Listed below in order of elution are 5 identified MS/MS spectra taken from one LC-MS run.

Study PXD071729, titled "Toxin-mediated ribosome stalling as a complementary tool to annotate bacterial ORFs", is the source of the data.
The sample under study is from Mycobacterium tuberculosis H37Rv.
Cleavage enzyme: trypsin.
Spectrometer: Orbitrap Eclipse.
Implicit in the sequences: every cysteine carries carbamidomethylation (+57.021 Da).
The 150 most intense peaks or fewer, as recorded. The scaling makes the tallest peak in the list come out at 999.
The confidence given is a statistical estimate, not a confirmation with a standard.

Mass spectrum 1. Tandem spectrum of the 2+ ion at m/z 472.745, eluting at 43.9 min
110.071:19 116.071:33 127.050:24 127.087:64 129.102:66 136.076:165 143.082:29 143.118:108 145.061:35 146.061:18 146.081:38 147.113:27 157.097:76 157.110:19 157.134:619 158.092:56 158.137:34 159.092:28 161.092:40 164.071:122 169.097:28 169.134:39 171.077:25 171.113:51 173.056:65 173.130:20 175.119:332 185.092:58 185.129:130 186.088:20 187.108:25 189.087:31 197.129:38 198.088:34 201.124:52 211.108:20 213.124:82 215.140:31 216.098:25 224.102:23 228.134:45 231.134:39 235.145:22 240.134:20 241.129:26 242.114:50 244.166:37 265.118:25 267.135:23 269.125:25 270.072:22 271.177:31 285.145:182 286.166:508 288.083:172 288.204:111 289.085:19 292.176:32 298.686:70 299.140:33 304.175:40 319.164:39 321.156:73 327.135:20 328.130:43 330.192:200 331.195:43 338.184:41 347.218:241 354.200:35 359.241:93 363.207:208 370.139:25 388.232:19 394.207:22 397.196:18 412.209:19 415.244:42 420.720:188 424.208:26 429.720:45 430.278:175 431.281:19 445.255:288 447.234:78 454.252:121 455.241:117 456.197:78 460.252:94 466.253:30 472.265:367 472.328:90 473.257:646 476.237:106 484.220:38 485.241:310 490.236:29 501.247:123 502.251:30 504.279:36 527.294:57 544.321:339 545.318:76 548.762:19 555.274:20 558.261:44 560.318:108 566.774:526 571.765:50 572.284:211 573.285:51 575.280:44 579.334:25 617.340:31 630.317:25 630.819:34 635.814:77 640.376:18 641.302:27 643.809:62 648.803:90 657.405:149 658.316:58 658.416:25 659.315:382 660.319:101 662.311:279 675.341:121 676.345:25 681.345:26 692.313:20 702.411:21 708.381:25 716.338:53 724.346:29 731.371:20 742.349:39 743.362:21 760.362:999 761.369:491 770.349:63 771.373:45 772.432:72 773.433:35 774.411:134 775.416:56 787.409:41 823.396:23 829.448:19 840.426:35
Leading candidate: DGDLNAAIR (prob. 99%)
Formula: C38H65N13O15 | Theoretical neutral mass: 943.4723 Da | Bonds covered: 8 of 8 | Protein's organism: Mycobacterium tuberculosis
Marked peaks: 544.321 (y5), 175.119 (y1), 430.278 (y4), 288.083 (b3), 657.405 (y6), 288.204 (y2), 359.241 (y3), 772.432 (y7), 173.056 (b2), 527.294 (y5-NH3), 158.092 (y1-NH3), 773.433 (y7 isotope), 145.061 (a2), 271.177 (y2-NH3), 270.072 (b3-H2O), 157.110 (y1-H2O), 829.448 (y8), 431.281 (y4 isotope), 289.085 (b3 isotope), 640.376 (y6-NH3)
Probable co-eluting peptide: AVVDLGSQR [z=2] - 171.113 (b2), 447.234 (y4), 560.318 (y5), 675.341 (y6), 774.411 (y7)

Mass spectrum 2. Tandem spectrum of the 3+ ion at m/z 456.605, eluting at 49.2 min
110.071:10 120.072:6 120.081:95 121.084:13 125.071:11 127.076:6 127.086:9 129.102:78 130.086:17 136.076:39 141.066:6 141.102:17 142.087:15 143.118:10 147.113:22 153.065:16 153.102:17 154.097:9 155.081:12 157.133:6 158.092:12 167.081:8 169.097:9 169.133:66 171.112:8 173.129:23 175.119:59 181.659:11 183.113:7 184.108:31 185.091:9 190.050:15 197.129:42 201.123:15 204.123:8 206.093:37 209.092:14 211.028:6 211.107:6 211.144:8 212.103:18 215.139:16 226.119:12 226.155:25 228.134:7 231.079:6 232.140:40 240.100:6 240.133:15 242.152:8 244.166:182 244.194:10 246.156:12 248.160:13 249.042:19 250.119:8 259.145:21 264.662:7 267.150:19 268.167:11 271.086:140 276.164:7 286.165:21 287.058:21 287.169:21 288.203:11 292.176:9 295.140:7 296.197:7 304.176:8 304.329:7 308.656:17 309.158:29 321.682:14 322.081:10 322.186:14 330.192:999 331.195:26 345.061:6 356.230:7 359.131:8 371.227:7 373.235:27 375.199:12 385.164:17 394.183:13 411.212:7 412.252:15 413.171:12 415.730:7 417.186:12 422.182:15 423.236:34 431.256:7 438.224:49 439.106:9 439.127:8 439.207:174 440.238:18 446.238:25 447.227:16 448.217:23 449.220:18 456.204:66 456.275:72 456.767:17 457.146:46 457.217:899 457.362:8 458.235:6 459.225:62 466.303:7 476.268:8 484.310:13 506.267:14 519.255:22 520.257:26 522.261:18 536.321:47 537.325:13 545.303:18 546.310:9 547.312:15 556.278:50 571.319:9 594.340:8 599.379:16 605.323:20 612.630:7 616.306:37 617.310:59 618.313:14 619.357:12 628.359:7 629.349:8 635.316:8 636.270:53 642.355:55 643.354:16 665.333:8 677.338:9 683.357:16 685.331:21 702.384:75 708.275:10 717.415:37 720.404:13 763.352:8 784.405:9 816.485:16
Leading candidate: NKIEKLPVVDGR (prob. 90%)
Formula: C60H106N18O18 | Theoretical neutral mass: 1366.7932 Da | Bonds covered: 6 of 11 | Protein's organism: Mycobacterium tuberculosis
Marked peaks: 175.119 (y1), 642.355 (y6), 232.140 (y2), 446.238 (y4), 545.303 (y5), 643.354 (y6 isotope), 412.252 (b7(2+)), 321.682 (y6(2+)), 158.092 (y1-NH3), 226.119 (b2-NH3), 546.310 (y5 isotope), 356.230 (b3)
Probable co-eluting peptide: GATM[+15.9949]IFTR [z=2] - 276.164 (y2), 423.236 (y3), 536.321 (y4), 683.357 (y5), 784.405 (y6)

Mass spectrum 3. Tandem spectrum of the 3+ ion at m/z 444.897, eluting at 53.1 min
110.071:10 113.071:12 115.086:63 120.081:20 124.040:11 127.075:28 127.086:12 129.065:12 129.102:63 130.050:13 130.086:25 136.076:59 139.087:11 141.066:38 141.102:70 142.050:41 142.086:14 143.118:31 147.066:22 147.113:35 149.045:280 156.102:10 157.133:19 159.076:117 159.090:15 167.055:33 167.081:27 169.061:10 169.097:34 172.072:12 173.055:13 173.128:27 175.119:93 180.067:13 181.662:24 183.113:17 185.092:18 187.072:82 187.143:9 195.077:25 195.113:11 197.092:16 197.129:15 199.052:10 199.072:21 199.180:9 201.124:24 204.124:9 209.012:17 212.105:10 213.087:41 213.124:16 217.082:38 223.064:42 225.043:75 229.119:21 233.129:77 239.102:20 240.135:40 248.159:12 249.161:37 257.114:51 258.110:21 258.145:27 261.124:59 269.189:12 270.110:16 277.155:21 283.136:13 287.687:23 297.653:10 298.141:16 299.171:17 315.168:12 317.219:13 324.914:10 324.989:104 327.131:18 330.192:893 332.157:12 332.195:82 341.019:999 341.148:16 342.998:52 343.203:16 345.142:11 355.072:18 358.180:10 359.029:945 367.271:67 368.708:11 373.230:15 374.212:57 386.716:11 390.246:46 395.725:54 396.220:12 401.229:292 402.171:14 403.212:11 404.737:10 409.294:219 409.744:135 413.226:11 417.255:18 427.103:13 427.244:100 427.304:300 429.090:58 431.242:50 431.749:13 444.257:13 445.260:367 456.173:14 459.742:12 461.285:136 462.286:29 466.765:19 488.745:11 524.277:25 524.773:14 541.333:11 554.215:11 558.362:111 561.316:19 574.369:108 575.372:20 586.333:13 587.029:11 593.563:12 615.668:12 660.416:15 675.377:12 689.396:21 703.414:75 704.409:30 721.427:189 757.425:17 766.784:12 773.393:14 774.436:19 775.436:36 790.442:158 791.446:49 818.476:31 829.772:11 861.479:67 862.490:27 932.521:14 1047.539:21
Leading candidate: DGIDAASEIASKR (prob. 90%)
Formula: C54H93N17O22 | Theoretical neutral mass: 1331.6681 Da | Bonds covered: 10 of 12 | Protein's organism: Mycobacterium tuberculosis
Marked peaks: 790.442 (y7), 461.285 (y4), 574.369 (y5), 175.119 (y1), 703.414 (y6), 861.479 (y8), 395.725 (y7(2+)), 431.242 (y8(2+)), 791.446 (y7 isotope), 390.246 (y3), 462.286 (y4 isotope), 258.145 (a3), 862.490 (y8 isotope), 524.277 (y10(2+)), 287.687 (y5(2+)), 1047.539 (y10), 575.372 (y5 isotope), 466.765 (y9(2+)), 343.203 (y6-H2O(2+)), 932.521 (y9), 173.055 (b2), 386.716 (y7-H2O(2+))

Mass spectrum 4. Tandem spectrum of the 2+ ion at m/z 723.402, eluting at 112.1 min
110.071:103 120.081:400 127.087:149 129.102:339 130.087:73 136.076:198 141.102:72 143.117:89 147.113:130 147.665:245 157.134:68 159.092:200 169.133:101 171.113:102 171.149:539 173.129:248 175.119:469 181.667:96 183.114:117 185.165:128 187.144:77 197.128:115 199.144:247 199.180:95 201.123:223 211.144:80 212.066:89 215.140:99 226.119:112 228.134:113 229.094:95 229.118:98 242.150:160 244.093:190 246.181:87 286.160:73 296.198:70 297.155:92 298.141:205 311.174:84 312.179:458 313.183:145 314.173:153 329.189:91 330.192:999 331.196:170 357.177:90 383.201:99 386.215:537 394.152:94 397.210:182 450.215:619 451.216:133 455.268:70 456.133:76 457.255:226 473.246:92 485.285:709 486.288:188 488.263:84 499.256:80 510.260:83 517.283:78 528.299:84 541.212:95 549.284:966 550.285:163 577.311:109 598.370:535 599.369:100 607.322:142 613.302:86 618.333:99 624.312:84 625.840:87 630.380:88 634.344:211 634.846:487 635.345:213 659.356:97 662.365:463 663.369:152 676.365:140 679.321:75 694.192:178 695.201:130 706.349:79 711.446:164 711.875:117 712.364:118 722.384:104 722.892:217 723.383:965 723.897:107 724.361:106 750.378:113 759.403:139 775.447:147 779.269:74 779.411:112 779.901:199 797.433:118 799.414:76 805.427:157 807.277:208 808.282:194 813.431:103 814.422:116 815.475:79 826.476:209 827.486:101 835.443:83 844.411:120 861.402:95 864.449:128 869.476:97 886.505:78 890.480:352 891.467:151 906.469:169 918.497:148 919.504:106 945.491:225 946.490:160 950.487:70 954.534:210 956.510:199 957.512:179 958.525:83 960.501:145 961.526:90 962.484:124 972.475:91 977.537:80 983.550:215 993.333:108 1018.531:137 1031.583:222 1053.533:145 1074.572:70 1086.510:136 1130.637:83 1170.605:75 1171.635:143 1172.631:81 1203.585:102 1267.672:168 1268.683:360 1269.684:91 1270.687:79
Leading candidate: [+42.0106]-TATVLLEVPFSAR (prob. 90%)
Formula: C66H108N16O20 | Theoretical neutral mass: 1444.7926 Da | Bonds covered: 7 of 12 | Protein's organism: Mycobacterium tuberculosis
Marked peaks: 175.119 (y1), 120.081 (immonium F), 1031.583 (y9), 298.141 (b3-H2O), 397.210 (b4-H2O), 805.427 (y7), 918.497 (y8), 676.365 (y6), 577.311 (y5), 919.504 (y8 isotope), 659.356 (y6-NH3), 528.299 (b5), 1130.637 (y10)

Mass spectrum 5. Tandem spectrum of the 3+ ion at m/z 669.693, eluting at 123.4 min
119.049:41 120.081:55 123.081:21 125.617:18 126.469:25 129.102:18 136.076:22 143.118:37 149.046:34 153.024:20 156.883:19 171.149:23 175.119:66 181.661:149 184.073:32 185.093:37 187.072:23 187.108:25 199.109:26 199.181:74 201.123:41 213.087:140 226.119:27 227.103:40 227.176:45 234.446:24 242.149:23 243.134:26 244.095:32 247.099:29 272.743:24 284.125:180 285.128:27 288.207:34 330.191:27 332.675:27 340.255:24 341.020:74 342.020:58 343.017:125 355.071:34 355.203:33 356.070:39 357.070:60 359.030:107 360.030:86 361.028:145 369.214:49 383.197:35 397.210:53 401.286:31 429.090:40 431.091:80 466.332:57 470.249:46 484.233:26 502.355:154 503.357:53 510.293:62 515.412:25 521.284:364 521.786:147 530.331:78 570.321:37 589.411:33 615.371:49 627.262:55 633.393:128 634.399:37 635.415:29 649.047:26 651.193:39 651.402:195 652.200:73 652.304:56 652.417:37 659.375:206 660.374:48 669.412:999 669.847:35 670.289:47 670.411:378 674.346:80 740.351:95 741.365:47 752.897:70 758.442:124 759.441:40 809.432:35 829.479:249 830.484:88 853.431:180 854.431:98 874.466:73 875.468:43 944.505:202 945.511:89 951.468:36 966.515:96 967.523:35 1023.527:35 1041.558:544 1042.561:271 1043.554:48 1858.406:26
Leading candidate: LLLDDPEGIPDAVEELLR (prob. 99%)
Formula: C89H147N21O31 | Theoretical neutral mass: 2006.0572 Da | Bonds covered: 12 of 17 | Protein's organism: Mycobacterium tuberculosis
Marked peaks: 1041.558 (y9), 521.284 (y9(2+)), 1042.561 (y9 isotope), 829.479 (y7), 659.375 (y5), 944.505 (y8), 284.125 (internal PEG), 853.431 (b8), 521.786 (y9(2+) isotope), 758.442 (y6), 854.431 (b8 isotope), 966.515 (b9), 945.511 (y8 isotope), 830.484 (y7 isotope), 530.331 (y4), 199.181 (a2), 175.119 (y1), 397.210 (internal PEGI), 660.374 (y5 isotope), 227.176 (b2), 759.441 (y6 isotope), 570.321 (b5), 967.523 (b9 isotope), 288.207 (y2), 401.286 (y3), 285.128 (internal PEG isotope), 330.191 (y5(2+))